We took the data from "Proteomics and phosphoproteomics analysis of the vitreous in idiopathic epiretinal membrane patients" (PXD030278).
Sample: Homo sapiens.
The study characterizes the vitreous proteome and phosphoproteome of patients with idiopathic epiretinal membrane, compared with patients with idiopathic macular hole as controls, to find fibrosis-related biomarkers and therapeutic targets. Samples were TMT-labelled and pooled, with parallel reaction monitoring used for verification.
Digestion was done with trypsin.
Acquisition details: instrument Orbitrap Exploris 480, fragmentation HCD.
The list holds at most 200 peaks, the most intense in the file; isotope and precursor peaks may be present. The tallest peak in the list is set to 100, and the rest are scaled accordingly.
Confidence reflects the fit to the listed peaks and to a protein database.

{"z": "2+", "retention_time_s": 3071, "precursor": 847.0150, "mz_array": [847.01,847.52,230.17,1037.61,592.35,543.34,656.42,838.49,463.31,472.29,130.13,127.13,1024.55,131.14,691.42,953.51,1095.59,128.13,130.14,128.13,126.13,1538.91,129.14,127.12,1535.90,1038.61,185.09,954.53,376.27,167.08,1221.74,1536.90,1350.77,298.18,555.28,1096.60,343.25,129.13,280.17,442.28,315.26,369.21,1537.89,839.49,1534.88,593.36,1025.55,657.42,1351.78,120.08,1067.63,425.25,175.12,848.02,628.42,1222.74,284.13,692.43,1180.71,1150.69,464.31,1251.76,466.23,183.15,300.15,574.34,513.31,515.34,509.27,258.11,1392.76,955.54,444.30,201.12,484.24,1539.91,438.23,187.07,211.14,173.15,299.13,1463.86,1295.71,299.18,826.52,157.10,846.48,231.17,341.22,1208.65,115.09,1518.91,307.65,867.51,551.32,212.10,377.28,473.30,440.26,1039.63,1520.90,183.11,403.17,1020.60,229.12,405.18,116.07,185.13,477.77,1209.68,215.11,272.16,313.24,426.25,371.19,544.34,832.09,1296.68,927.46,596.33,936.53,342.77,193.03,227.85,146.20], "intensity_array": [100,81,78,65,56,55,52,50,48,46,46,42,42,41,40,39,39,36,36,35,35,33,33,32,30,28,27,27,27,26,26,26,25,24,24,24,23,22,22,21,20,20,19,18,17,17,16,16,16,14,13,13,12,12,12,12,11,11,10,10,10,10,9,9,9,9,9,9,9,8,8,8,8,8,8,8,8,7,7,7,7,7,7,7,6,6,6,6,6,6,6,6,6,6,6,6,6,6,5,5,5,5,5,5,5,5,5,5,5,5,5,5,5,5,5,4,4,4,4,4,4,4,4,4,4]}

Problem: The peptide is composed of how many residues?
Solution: Peptide length = 14 residues.

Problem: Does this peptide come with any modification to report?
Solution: Yes, specifically a TMT 6/10/11-plex tag on the N-terminus.

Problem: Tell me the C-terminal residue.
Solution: Arginine, i.e. R.

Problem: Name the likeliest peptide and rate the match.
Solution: (tmt)-LEALPNSLLAPLGR 99%

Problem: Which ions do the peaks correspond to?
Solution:
126.13,reporter
127.12,reporter
127.13,reporter
128.13,reporter
128.13,reporter
129.13,reporter
129.14,reporter
130.13,reporter
130.14,reporter
131.14,reporter
175.12,y1
215.11,y2-NH3
230.17,intact tag
231.17,intact tag 13C
299.13,internal PNS
315.26,a1
343.25,b1
425.25,y4-NH3
426.25,y4-NH3 13C
442.28,y4
444.30,a2
472.29,b2
473.30,b2 13C
513.31,y5
515.34,a3
543.34,b3
544.34,b3 13C
628.42,a4
656.42,b4
657.42,b4 13C
826.52,y8
838.49,precursor-NH3^2
847.01,precursor^2
847.52,precursor^2 13C
848.02,precursor^2 13C2
867.51,b6
936.53,b7-H2O
954.53,b7
955.54,b7 13C
1020.60,y10-NH3
1037.61,y10
1038.61,y10 13C
1039.63,y10 13C2
1067.63,b8
1150.69,y11
1180.71,b9
1221.74,y12
1222.74,y12 13C
1251.76,b10
1350.77,y13
1351.78,y13 13C
1518.91,b13

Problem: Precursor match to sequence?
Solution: The deviation from the calculated m/z of 847.0141 is +1.0 ppm.

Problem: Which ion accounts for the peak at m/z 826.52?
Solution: The ion at m/z 826.52 is y8, corresponding to the last 8 residues (SLLAPLGR), charge 1+.

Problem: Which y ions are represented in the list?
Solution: y1, y4, y5, y8, y10, y11, y12 and y13.